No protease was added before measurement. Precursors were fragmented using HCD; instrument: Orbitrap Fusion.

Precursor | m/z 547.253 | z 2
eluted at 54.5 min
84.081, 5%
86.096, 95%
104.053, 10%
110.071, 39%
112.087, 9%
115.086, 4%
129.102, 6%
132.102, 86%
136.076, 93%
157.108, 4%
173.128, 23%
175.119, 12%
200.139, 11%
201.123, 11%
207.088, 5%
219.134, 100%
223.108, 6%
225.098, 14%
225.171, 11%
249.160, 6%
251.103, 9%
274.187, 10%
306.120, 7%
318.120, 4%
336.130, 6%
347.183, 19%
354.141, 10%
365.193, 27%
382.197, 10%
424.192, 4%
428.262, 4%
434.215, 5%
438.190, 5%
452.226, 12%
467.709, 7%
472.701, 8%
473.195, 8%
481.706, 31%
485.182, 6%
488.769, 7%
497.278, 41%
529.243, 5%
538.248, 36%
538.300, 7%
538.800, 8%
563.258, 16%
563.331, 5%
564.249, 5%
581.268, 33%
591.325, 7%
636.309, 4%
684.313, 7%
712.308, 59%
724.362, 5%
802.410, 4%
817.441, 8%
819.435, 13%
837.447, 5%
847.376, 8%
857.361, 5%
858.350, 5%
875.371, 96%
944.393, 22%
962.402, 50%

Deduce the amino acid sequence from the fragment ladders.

For precursor m/z 547.253 and charge 2+: neutral mass 1092.491 Da.

Reading from the C-terminal end, the y series starts at water plus a proton (19.018):
y1 132.102: +113.084 = L/I
y2 219.134: +87.032 = S
y3 382.197: +163.063 = Y
Final y -> MH+: 711.30 = residues left unassigned

From a start of one proton (1.007), the b ions read from the N-terminal end:
b(n) 365.193: +364.186 = residues left unassigned
b(n) 452.226: +87.033 = S
b(n) 581.268: +129.042 = E
b(n) 712.308: +131.040 = M
b(n) 875.371: +163.063 = Y
b(n) 962.402: +87.031 = S
Between the last b ion and the whole peptide (MH+ - H2O): 113.09 = L/I

Sequence with mass gaps: [364.186 Da]SEMYSL. L is written for L/I.

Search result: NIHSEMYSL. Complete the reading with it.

364.186 Da is NIH, whose residues add up to 364.186.
Its calculated mass is 1092.491 Da, and the precursor gives 1092.491.

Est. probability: 99%
Fragment assignments: 86.096 [immonium L/I], 104.053 [immonium M], 110.071 [immonium H], 132.102 [y1], 136.076 [immonium Y], 200.139 [a2], 201.123 [y2-H2O], 207.088 [internal HS-H2O], 219.134 [y2], 223.108 [internal YS-CO], 225.098 [internal HS], 251.103 [internal YS], 336.130 [internal HSE-H2O], 347.183 [b3-H2O], 354.141 [internal HSE], 365.193 [b3], 382.197 [y3], 434.215 [b4-H2O], 438.190 [b7++], 452.226 [b4], 472.701 [b8-H2O++], 473.195 [b8-NH3++], 481.706 [b8++], 485.182 [internal HSEM], 538.248 [precursor-H2O++], 563.258 [b5-H2O], 581.268 [b5], 684.313 [a6], 712.308 [b6], 847.376 [a7], 857.361 [b7-H2O], 858.350 [b7-NH3], 875.371 [b7], 944.393 [b8-H2O], 962.402 [b8]